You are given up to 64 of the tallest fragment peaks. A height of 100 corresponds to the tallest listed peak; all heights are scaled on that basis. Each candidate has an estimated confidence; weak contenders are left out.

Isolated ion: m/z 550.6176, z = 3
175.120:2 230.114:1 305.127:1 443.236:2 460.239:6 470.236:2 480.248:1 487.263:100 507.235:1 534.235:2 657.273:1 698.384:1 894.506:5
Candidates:
1) SPDVEEVPVDSHLVK, probability 60%
2) anything else, probability 40%
Observed mass: 1648.831 Da
Interpreted peaks: 657.273 [b6] | 698.384 [y6] | 894.506 [y8]

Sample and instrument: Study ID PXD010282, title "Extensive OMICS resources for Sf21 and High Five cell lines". Species listed for the study: Spodoptera frugiperda and Trichoplusia ni. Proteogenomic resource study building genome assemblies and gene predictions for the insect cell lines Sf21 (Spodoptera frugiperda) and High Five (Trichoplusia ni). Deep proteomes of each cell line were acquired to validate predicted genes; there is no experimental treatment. Recorded for this sample: strain: High Five; material: cells; extract: tryptic peptides, high pH reversed-phase prefractionated; method: MaxQuant Andromeda peak list, HCD FTMS. The peptides result from digestion with trypsin. The peak lists were processed by MaxQuant, which moves fragments of known charge to their 1+ m/z.